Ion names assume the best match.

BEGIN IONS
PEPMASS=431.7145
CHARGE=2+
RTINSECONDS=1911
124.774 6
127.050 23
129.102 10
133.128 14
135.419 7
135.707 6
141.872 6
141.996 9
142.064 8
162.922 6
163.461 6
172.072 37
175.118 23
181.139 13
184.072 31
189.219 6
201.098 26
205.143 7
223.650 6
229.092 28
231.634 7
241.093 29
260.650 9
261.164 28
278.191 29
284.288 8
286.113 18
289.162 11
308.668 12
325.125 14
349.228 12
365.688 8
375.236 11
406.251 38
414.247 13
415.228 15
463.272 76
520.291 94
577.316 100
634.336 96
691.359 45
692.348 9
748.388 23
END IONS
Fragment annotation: 181.139 [y1 +R[Label:13C(6)]], 278.191 [y2 +P], 349.228 [y3 +A], 406.251 [y4 +G], 463.272 [y5 +G], 520.291 [y6 +G], 260.650 [y6++], 577.316 [y7 +G], 289.162 [y7++], 634.336 [y8 +G], 691.359 [y9 +G], 748.388 [y10 +G], 172.072 [b3 +GGG], 229.092 [b4 +G], 286.113 [b5 +G], 261.164 [y2-NH3], 325.125 [b6-H2O], 201.098 [a4]
Possible peptides:
  GGGGGGGGGAPR[Label:13C(6)] (prob. 99%)
Modifications: a heavy SILAC label on R12 | Molecular formula: C26[13C]6H53N15O13 | Explained intensity: 71% | Bond coverage: 10 of 11 | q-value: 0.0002 | Source protein: Serine/arginine-rich splicing factor 1 (SRSF1, Q07955) | Protein positions: 98-109 | Measured neutral mass: 861.414 Da

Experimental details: This one is from Homo sapiens. Sample details: strain: HEK293T; material: cells; extract: FLAG pull-down of PP7-tagged RNA. Cleaved with trypsin. Instrument = Orbitrap Fusion; fragmentation = HCD.